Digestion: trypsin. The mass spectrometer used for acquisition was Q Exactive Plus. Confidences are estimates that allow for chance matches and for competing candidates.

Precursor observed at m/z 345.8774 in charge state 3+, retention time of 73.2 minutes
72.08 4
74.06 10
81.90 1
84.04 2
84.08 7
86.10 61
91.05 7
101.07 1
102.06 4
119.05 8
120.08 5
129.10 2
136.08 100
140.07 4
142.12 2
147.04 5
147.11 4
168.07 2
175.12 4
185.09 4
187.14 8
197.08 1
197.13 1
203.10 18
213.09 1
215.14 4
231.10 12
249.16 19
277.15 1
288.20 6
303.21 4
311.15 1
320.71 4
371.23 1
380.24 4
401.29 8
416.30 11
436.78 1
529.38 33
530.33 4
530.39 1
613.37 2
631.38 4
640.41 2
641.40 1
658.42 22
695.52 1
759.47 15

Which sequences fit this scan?
YITELLRK
ID confidence: very strong

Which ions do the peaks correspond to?
y1 2+ (74.06) | imm(E-H2O) (84.04) | imm(K-NH3) (84.08) | imm(L/I) (86.10) | imm(E) (102.06) | y1-H2O (129.10) | imm(Y) (136.08) | y1 (147.11) | internal IT-CO (187.14) | internal IT-H2O (197.13) | internal TE-CO (203.10) | internal TE-H2O (213.09) | internal IT (215.14) | internal TE (231.10) | a2 (249.16) | b2 (277.15) | y2 (303.21) | y5-H2O 2+ (320.71) | y6-H2O 2+ (371.23) | y6 2+ (380.24) | y3 (416.30) | y7 2+ (436.78) | y4 (529.38) | y5-H2O (640.41) | y5-NH3 (641.40) | y5 (658.42) | y6 (759.47)

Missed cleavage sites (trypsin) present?
1; cleavage was missed after R7.

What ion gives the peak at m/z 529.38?
The ion y4 gives the peak at m/z 529.38; it corresponds to the last 4 residues (LLRK), charge 1+.